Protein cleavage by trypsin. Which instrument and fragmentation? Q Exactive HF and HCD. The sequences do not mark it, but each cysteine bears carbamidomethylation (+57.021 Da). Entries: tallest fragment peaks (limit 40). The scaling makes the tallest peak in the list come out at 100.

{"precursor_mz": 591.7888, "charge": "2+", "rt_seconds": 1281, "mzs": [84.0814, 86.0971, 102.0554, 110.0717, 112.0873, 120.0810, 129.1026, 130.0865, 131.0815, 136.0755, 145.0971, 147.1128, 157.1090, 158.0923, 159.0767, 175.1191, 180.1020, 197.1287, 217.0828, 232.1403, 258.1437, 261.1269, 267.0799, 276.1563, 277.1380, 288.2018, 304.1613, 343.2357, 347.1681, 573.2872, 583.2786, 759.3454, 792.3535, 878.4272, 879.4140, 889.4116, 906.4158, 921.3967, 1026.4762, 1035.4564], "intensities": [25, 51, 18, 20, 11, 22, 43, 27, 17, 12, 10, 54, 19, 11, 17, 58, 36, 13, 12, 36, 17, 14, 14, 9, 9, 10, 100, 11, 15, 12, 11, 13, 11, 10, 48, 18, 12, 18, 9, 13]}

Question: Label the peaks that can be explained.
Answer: 86.0971 (imm L/I) | 102.0554 (imm E) | 110.0717 (imm H) | 112.0873 (imm R-NH3) | 157.1090 (y1-H2O) | 158.0923 (y1-NH3) | 175.1191 (y1) | 276.1563 (b2-H2O) | 277.1380 (b2-NH3) | 304.1613 (y2) | 583.2786 (parent-NH3++) | 792.3535 (y6) | 879.4140 (b7) | 889.4116 (y7) | 1026.4762 (y8)

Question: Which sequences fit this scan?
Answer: RHPEIMDER (high, 99%)

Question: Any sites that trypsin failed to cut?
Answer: 1 altogether: after R1.

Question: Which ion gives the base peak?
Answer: What appears at m/z 304.1613 is y2, namely the last 2 residues (ER), charge 1+.